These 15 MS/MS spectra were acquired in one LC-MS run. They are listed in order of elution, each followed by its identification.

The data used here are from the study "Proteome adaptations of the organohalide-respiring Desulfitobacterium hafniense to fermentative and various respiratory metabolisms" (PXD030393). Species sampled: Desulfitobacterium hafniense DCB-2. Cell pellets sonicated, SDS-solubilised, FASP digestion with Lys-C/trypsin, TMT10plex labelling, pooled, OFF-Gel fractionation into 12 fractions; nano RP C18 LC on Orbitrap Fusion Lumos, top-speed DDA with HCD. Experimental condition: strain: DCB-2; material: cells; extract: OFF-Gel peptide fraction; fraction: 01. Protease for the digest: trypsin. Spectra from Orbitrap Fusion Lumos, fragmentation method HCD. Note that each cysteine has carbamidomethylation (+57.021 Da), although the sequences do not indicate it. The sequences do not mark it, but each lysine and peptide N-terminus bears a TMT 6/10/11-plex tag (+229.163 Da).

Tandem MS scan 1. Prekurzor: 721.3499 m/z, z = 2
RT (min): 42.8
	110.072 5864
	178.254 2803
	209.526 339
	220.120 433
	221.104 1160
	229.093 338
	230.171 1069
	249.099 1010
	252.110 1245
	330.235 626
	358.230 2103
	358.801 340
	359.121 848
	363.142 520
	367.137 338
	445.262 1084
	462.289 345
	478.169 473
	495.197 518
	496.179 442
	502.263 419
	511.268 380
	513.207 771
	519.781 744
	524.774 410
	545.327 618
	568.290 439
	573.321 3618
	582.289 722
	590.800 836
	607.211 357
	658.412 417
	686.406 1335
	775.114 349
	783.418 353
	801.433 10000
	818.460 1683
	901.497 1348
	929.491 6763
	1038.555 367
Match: QSQLDQHNNE
ID confidence: almost certain, 99%
Lower-ranked matches: none
Mods: only the fixed ones | Calculated monoisotopic mass: 1440.6796 Da | Precursor mass error: +3.9 ppm
Fragment matches:
513.207: y(4)
358.230: b(1)
445.262: b(2)
573.321: b(3)
686.406: b(4)
801.433: b(5)
929.491: b(6)
590.800: b(8)^2
359.121: y(3)-17
495.197: y(4)-18
496.179: y(4)-17
783.418: b(5)-18
524.774: b(7)-18^2
582.289: b(8)-17^2
330.235: a(1)
545.327: a(3)
658.412: a(4)
901.497: a(6)
229.093: NN internal
252.110: HN internal
110.072: imm H
230.171: tag ion

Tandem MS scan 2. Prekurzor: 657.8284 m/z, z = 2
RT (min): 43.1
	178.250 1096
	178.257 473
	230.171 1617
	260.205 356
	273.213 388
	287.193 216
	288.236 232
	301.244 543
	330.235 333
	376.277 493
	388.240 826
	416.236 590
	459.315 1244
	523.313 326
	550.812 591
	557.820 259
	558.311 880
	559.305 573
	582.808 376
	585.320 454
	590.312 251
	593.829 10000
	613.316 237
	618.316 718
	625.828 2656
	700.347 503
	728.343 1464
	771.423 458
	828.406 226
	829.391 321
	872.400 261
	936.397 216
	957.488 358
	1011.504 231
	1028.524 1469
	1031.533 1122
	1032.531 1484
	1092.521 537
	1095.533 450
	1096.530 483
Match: GEM(+15.99)NDM(+15.99)K
ID confidence: highly likely, 90%
Lower-ranked matches: none
Mods: oxidation on M3 and oxidation on M6 | Calculated monoisotopic mass: 1313.6361 Da | Precursor mass error: +4.7 ppm
Fragment matches:
376.277: y(1)
523.313: y(2)
287.193: b(1)
416.236: b(2)
459.315: y(2)-64
613.316: b(4)-64
728.343: b(5)-64
388.240: a(2)
625.828: parent-64^2
230.171: tag ion

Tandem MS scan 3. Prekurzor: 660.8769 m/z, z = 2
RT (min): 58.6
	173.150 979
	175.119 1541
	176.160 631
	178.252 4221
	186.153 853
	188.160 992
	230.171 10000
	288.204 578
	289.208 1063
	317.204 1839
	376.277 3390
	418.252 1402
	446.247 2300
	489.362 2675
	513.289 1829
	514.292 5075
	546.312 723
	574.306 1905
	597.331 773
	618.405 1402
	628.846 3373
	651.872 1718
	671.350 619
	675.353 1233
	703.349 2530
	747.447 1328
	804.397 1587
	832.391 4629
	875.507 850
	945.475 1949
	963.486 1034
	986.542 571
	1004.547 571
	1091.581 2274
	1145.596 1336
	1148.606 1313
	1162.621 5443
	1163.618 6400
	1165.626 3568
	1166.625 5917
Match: SEQEELK
ID confidence: almost certain, 99%
Lower-ranked matches: none
Mods: only the fixed ones | Calculated monoisotopic mass: 1319.7338 Da | Precursor mass error: +4.1 ppm
Fragment matches:
376.277: y(1)
489.362: y(2)
618.405: y(3)
747.447: y(4)
875.507: y(5)
1004.547: y(6)
317.204: b(1)
446.247: b(2)
574.306: b(3)
703.349: b(4)
832.391: b(5)
945.475: b(6)
986.542: y(6)-18
289.208: a(1)
418.252: a(2)
546.312: a(3)
675.353: a(4)
804.397: a(5)
651.872: parent-18^2
230.171: tag ion

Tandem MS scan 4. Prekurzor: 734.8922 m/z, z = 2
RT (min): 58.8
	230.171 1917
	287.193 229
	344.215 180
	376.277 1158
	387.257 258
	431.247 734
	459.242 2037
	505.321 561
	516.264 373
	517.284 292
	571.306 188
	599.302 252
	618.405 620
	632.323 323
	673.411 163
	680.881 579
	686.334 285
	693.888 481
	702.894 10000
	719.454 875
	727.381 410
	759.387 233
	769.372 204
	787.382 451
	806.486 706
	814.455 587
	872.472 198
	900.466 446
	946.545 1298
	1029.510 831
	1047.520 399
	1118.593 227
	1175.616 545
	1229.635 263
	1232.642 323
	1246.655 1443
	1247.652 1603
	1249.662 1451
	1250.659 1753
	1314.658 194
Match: GGDGM(+15.99)STLEK
ID confidence: almost certain, 99%
Lower-ranked matches: none
Mods: oxidation on M5 | Calculated monoisotopic mass: 1467.7645 Da | Precursor mass error: +3.6 ppm
Fragment matches:
376.277: y(1)
505.321: y(2)
618.405: y(3)
719.454: y(4)
806.486: y(5)
287.193: b(1)
344.215: b(2)
459.242: b(3)
516.264: b(4)
946.545: y(7)-64
1118.593: y(9)-64
599.302: b(5)-64
686.334: b(6)-64
787.382: b(7)-64
900.466: b(8)-64
1029.510: b(9)-64
431.247: a(3)
702.894: parent-64^2
230.171: tag ion

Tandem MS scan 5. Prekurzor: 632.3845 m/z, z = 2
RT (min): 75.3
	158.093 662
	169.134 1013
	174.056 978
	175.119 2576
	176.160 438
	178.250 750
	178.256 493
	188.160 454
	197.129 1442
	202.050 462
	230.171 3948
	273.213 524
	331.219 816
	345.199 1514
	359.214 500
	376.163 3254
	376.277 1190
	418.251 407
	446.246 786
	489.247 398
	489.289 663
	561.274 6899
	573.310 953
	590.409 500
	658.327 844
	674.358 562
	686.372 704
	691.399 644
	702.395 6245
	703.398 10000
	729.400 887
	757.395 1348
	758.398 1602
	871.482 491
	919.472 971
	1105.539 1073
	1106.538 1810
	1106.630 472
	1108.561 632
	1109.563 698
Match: TLDDTLK
ID confidence: highly likely, 90%
Lower-ranked matches: none
Mods: only the fixed ones | Calculated monoisotopic mass: 1262.7488 Da | Precursor mass error: +4.5 ppm
Fragment matches:
376.277: y(1)
590.409: y(3)
331.219: b(1)
674.358: b(4)
757.395: b(5)-18
230.171: tag ion

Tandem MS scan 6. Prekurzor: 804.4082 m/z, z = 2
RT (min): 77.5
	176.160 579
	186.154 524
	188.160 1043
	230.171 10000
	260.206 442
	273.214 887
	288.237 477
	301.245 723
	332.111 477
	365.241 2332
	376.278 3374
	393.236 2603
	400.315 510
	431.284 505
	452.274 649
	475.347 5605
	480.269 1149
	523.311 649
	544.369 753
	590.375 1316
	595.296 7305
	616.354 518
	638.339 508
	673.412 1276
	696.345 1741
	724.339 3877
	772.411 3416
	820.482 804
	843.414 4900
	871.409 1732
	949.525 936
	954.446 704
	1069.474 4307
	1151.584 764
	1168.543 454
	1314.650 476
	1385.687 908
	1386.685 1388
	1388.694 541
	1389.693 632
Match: YSDEFM(+15.99)DVK
ID confidence: almost certain, 99%
Lower-ranked matches: none
Mods: oxidation on M6 | Calculated monoisotopic mass: 1606.7955 Da | Precursor mass error: +4.0 ppm
Fragment matches:
376.278: y(1)
475.347: y(2)
590.375: y(3)
393.236: b(1)
480.269: b(2)
595.296: b(3)
724.339: b(4)
871.409: b(5)
673.412: y(4)-64
820.482: y(5)-64
949.525: y(6)-64
1151.584: y(8)-64
954.446: b(6)-64
1069.474: b(7)-64
1168.543: b(8)-64
365.241: a(1)
452.274: a(2)
696.345: a(4)
843.414: a(5)
772.411: parent-64^2
332.111: SDE internal
230.171: tag ion

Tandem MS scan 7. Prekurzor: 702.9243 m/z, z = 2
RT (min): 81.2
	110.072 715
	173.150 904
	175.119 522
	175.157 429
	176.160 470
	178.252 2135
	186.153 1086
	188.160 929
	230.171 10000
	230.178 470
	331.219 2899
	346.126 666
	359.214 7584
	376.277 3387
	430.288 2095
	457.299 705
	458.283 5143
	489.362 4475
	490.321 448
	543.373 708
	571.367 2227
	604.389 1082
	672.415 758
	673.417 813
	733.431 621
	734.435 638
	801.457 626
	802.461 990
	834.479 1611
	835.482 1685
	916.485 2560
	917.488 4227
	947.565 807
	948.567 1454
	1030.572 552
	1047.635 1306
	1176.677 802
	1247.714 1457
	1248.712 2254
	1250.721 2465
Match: EVITEDLK
ID confidence: almost certain, 99%
Lower-ranked matches: none
Mods: only the fixed ones | Calculated monoisotopic mass: 1403.8277 Da | Precursor mass error: +4.5 ppm
Fragment matches:
376.277: y(1)
489.362: y(2)
604.389: y(3)
733.431: y(4)
834.479: y(5)
947.565: y(6)
359.214: b(1)
458.283: b(2)
571.367: b(3)
672.415: b(4)
801.457: b(5)
916.485: b(6)
331.219: a(1)
430.288: a(2)
543.373: a(3)
346.126: TED internal
230.171: tag ion
835.482: y(5) 13C

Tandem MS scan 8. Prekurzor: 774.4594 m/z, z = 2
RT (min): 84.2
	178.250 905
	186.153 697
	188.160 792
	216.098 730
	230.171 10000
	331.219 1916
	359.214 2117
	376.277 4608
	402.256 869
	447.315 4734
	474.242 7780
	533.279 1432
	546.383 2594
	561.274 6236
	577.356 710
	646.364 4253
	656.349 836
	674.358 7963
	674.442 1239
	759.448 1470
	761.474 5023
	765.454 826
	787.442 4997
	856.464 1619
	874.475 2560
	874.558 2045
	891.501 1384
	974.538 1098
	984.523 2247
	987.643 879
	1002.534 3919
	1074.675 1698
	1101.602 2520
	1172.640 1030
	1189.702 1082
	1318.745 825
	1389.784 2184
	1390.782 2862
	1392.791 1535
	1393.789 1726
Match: EDSLISQVAK
ID confidence: almost certain, 99%
Lower-ranked matches: none
Mods: only the fixed ones | Calculated monoisotopic mass: 1546.8972 Da | Precursor mass error: +4.5 ppm
Fragment matches:
376.277: y(1)
447.315: y(2)
546.383: y(3)
674.442: y(4)
761.474: y(5)
874.558: y(6)
987.643: y(7)
1074.675: y(8)
1189.702: y(9)
359.214: b(1)
474.242: b(2)
561.274: b(3)
674.358: b(4)
787.442: b(5)
874.475: b(6)
1002.534: b(7)
1101.602: b(8)
1172.640: b(9)
656.349: b(4)-18
856.464: b(6)-18
984.523: b(7)-18
331.219: a(1)
533.279: a(3)
646.364: a(4)
759.448: a(5)
974.538: a(7)
765.454: parent-18^2
216.098: SQ internal
230.171: tag ion

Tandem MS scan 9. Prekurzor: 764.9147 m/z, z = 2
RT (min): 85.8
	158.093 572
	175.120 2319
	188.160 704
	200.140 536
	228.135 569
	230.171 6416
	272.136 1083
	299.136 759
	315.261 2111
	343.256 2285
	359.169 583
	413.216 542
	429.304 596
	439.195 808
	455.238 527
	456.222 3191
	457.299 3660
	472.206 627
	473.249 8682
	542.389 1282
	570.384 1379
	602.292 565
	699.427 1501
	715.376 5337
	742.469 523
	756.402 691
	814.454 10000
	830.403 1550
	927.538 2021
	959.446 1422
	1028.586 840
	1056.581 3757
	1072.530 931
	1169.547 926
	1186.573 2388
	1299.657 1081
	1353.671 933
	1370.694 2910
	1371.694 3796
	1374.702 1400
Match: LNIEDIEPSNR
ID confidence: almost certain, 99%
Lower-ranked matches: none
Mods: only the fixed ones | Calculated monoisotopic mass: 1527.8096 Da | Precursor mass error: +3.4 ppm
Fragment matches:
175.120: y(1)
473.249: y(4)
602.292: y(5)
715.376: y(6)
830.403: y(7)
959.446: y(8)
1072.530: y(9)
1186.573: y(10)
343.256: b(1)
457.299: b(2)
570.384: b(3)
699.427: b(4)
814.454: b(5)
927.538: b(6)
1056.581: b(7)
158.093: y(1)-17
272.136: y(2)-17
359.169: y(3)-17
455.238: y(4)-18
456.222: y(4)-17
1169.547: y(10)-17
315.261: a(1)
429.304: a(2)
542.389: a(3)
1028.586: a(7)
756.402: parent-17^2
200.140: NI-28 internal
228.135: NI internal
299.136: PSN internal
472.206: NIED internal
230.171: tag ion

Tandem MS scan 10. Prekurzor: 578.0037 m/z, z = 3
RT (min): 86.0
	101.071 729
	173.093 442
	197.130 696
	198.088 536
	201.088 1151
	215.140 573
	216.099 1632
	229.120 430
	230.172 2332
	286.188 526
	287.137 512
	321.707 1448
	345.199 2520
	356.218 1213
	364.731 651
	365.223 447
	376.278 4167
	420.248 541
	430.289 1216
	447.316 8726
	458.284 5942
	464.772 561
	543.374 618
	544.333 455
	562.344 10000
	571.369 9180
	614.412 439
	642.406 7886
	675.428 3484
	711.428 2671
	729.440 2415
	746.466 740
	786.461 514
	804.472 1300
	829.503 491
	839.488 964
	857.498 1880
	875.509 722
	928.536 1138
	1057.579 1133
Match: DILASQAEIDAK
ID confidence: almost certain, 99%
Lower-ranked matches: none
Mods: only the fixed ones | Calculated monoisotopic mass: 1730.9820 Da | Precursor mass error: +4.2 ppm
Fragment matches:
376.278: y(1)
447.316: y(2)
562.344: y(3)
675.428: y(4)
804.472: y(5)
875.509: y(6)
345.199: b(1)
458.284: b(2)
571.369: b(3)
642.406: b(4)
729.440: b(5)
857.498: b(6)
928.536: b(7)
1057.579: b(8)
544.333: y(3)-18
786.461: y(5)-18
711.428: b(5)-18
839.488: b(6)-18
430.289: a(2)
543.374: a(3)
614.412: a(4)
829.503: a(6)
173.093: AE-28 internal
198.088: SQ-18 internal
201.088: AE internal
216.099: SQ internal
229.120: ID internal
287.137: ASQ internal
101.071: imm Q
230.172: tag ion

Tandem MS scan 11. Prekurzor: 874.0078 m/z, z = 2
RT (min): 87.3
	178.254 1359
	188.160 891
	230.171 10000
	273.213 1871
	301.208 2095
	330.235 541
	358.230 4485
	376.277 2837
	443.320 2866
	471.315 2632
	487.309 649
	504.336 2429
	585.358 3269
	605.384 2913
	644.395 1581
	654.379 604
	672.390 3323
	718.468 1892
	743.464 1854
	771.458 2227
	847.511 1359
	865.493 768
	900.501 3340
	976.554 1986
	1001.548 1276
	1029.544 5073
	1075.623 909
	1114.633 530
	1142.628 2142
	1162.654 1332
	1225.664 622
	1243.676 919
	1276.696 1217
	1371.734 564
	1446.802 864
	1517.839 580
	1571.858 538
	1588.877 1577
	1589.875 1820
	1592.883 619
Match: AGINSVEELTQK
ID confidence: almost certain, 99%
Lower-ranked matches: none
Mods: only the fixed ones | Calculated monoisotopic mass: 1745.9929 Da | Precursor mass error: +4.7 ppm
Fragment matches:
376.277: y(1)
504.336: y(2)
605.384: y(3)
718.468: y(4)
847.511: y(5)
976.554: y(6)
1075.623: y(7)
1162.654: y(8)
1276.696: y(9)
1446.802: y(11)
301.208: b(1)
358.230: b(2)
471.315: b(3)
585.358: b(4)
672.390: b(5)
771.458: b(6)
900.501: b(7)
1029.544: b(8)
1142.628: b(9)
1243.676: b(10)
1371.734: b(11)
487.309: y(2)-17
654.379: b(5)-18
1225.664: b(10)-18
273.213: a(1)
330.235: a(2)
443.320: a(3)
644.395: a(5)
743.464: a(6)
1001.548: a(8)
1114.633: a(9)
865.493: parent-17^2
230.171: tag ion

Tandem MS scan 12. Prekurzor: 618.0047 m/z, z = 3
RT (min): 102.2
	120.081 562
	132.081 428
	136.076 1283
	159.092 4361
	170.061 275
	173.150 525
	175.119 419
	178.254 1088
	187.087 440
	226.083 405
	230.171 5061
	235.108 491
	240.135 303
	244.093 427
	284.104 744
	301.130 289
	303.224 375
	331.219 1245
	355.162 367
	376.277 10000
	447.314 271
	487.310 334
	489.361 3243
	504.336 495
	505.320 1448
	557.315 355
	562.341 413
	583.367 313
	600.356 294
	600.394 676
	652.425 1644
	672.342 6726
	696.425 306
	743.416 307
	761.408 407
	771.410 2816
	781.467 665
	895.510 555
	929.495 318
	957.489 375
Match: TPEDVWNEYLK
ID confidence: almost certain, 99%
Lower-ranked matches: none
Mods: only the fixed ones | Calculated monoisotopic mass: 1850.9820 Da | Precursor mass error: +5.5 ppm
Fragment matches:
376.277: y(1)
489.361: y(2)
652.425: y(3)
781.467: y(4)
895.510: y(5)
331.219: b(1)
557.315: b(3)
672.342: b(4)
771.410: b(5)
957.489: b(6)
303.224: a(1)
743.416: a(5)
929.495: a(6)
226.083: NE-18 internal
244.093: NE internal
301.130: WN internal
136.076: imm Y
159.092: imm W
230.171: tag ion

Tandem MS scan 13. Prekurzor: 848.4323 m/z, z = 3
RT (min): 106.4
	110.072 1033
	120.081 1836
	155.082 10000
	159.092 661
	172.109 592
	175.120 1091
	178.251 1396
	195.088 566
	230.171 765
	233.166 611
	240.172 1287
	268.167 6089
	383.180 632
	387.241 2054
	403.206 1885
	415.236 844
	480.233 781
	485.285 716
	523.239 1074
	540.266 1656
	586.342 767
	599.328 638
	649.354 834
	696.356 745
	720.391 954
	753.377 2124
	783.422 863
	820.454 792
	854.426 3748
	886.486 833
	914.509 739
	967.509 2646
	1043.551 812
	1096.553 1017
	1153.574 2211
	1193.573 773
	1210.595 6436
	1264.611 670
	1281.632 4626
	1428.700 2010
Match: GLGEM(+15.99)NPEQLWETTLNPVNR
ID confidence: highly likely, 90%
Lower-ranked matches: none
Mods: oxidation on M5 | Calculated monoisotopic mass: 2542.2689 Da | Precursor mass error: +2.4 ppm
Fragment matches:
175.120: y(1)
485.285: y(4)
599.328: y(5)
914.509: y(8)
1043.551: y(9)
586.342: b(4)
783.422: b(6)-64
159.092: imm W
230.171: tag ion

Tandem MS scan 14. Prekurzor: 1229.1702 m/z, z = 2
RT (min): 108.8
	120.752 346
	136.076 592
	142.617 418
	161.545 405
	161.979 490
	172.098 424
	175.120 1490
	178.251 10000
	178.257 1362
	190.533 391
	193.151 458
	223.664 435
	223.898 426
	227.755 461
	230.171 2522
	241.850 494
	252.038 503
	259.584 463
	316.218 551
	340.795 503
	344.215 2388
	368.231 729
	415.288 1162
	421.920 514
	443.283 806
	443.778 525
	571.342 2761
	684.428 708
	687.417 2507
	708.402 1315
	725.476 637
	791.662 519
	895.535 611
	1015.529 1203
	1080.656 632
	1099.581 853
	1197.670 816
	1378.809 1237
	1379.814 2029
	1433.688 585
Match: NVQLSEDGLEVM(+15.99)ATVAGLPLR
ID confidence: highly likely, 90%
Lower-ranked matches: none
Mods: oxidation on M12 | Calculated monoisotopic mass: 2456.3148 Da | Precursor mass error: +4.5 ppm
Fragment matches:
175.120: y(1)
725.476: y(7)
344.215: b(1)
443.283: b(2)
571.342: b(3)
684.428: b(4)
1015.529: b(7)
368.231: y(3)-17
1378.809: y(14)-64
316.218: a(1)
415.288: a(2)
230.171: tag ion
1379.814: y(14)-64 13C

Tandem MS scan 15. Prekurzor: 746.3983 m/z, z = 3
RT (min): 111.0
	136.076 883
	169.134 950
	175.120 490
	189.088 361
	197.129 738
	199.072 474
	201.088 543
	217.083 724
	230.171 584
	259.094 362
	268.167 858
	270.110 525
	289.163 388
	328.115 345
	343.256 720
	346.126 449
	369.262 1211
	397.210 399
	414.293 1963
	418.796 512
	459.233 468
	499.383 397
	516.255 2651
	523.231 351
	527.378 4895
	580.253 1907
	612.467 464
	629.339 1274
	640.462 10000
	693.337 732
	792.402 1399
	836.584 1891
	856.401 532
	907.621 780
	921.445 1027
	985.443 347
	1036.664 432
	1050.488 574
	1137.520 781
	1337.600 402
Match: IALLPVAESEEYLGSM(+15.99)NR
ID confidence: almost certain, 99%
Lower-ranked matches: none
Mods: oxidation on M16 | Calculated monoisotopic mass: 2236.1612 Da | Precursor mass error: +5.3 ppm
Fragment matches:
175.120: y(1)
289.163: y(2)
523.231: y(4)
580.253: y(5)
693.337: y(6)
856.401: y(7)
985.443: y(8)
343.256: b(1)
414.293: b(2)
527.378: b(3)
640.462: b(4)
836.584: b(6)
907.621: b(7)
1036.664: b(8)
459.233: y(4)-64
516.255: y(5)-64
629.339: y(6)-64
792.402: y(7)-64
921.445: y(8)-64
1050.488: y(9)-64
1137.520: y(10)-64
1337.600: y(12)-64
499.383: a(3)
612.467: a(4)
169.134: PV-28 internal
189.088: ES-28 internal
197.129: PV internal
199.072: ES-18 internal
201.088: AE internal
217.083: ES internal
259.094: EE internal
268.167: PVA internal
328.115: ESE-18 internal
346.126: ESE internal
397.210: PVAE internal
136.076: imm Y
230.171: tag ion